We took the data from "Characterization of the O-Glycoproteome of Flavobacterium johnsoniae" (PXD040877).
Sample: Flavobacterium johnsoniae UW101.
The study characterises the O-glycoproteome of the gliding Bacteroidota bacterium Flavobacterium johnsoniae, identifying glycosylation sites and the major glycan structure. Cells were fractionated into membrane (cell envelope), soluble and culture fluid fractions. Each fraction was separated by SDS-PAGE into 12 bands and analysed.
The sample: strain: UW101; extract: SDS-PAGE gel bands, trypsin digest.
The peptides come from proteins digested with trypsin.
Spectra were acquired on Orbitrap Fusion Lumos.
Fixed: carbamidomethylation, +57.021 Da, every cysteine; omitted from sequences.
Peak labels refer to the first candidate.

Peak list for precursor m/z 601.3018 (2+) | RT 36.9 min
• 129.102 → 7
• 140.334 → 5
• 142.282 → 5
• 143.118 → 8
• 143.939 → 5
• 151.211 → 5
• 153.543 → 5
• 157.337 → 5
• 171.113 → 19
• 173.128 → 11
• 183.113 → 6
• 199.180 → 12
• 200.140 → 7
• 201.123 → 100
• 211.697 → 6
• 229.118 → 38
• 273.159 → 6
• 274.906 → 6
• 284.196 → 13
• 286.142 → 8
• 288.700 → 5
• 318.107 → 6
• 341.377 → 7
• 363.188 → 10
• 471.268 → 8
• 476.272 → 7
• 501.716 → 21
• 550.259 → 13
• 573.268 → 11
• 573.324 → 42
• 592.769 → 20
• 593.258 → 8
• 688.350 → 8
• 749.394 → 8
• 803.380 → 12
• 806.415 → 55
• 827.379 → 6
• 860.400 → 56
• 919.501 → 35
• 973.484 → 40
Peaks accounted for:
| m/z | ion |
|---|---|
| 363.188 | y3 |
| 476.272 | y4 |
| 573.324 | y5 |
| 688.350 | y6 |
| 803.380 | y7 |
| 860.400 | y8 |
| 973.484 | y9 |
| 229.118 | b2 |
| 129.102 | y1-18 |
| 201.123 | a2 |
| 286.142 | int LGD |
Best candidate: DILGDDPLTDK
ID confidence: 99%
Modifications: none
Precursor mass error: +1.4 ppm
Explained intensity: 50%
Cleavages seen: 7 of 10
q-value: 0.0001
Protein match: Uncharacterized protein (Fjoh_3246, A5FEV3)
Position in protein: 1790-1800
Organism: Flavobacterium johnsoniae
Order taken from the database: D1-I2, T9-K11
Likely interfering peptide: AVILGGSPFSVR (2+, m/z 601.85): b2 171.113, b3 284.196, y7 749.394, y8 806.415, y9 919.501